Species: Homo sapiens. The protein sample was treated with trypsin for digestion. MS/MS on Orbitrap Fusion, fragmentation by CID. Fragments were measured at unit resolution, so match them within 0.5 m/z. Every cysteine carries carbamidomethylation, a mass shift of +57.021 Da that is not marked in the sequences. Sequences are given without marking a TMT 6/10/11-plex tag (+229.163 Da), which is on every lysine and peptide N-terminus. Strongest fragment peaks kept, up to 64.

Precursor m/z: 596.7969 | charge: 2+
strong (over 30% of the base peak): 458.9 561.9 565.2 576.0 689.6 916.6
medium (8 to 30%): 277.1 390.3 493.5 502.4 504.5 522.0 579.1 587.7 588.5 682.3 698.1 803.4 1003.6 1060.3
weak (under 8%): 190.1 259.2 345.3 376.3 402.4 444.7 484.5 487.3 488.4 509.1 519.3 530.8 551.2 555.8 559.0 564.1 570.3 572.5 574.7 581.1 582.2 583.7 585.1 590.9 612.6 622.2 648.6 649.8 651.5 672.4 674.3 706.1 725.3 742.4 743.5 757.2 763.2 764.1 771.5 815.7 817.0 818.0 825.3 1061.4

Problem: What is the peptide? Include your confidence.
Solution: CEGINISGN [0.99]

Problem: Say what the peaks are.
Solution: 916.6 -> b6, 576.0 -> b3, 689.6 -> b4, 803.4 -> y8 or b5, 1003.6 -> b7, 504.5 -> y5, 277.1 -> y3, 587.7 -> precursor-H2O^2+, 390.3 -> b1 or y4, 190.1 -> y2, 487.3 -> y5-NH3, 259.2 -> y3-H2O, 674.3 -> y7, 519.3 -> b2

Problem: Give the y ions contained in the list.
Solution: y2, y3, y5 and y7.